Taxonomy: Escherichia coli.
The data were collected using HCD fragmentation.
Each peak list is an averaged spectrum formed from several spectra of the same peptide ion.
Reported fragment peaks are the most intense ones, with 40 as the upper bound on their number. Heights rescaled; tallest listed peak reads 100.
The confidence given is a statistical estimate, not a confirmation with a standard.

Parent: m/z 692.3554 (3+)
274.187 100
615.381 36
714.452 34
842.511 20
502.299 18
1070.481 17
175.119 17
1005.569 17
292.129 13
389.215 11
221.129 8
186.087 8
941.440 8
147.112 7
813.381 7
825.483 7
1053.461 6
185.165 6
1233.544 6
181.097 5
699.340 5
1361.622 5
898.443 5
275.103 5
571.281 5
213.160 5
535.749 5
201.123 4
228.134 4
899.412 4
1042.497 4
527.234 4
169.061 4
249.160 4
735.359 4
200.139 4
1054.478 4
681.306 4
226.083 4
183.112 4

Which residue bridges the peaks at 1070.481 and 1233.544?
Gap of 163.063 observed, consistent with residue mass 163.063 for tyrosine (Y).

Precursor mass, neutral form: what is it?
First m/z − 1.00728, then × 3: 2074.044 Da.

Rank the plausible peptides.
{"GDLERQNQEYQVLLDVR": "99%"}

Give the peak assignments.
y1 at 175.12, int. VL-CO at 185.17, int. QV-CO at 200.14, int. VL at 213.16, int. QV at 228.13, y2 at 274.19, int. YQ at 292.13, y3 at 389.22, y4 at 502.30, b9-NH3++ at 527.23, b9++ at 535.75, b5 at 571.28, y5 at 615.38, b11++ at 681.31, b6 at 699.34, y6 at 714.45, b7 at 813.38, y7-NH3 at 825.48, y7 at 842.51, b8 at 941.44, y8 at 1005.57, a9 at 1042.50, b9-NH3 at 1053.46, b9-NH3 isotope at 1054.48, b9 at 1070.48, b10 at 1233.54, b11 at 1361.62

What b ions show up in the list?
b5, b6, b7, b8, b9, b10 and b11.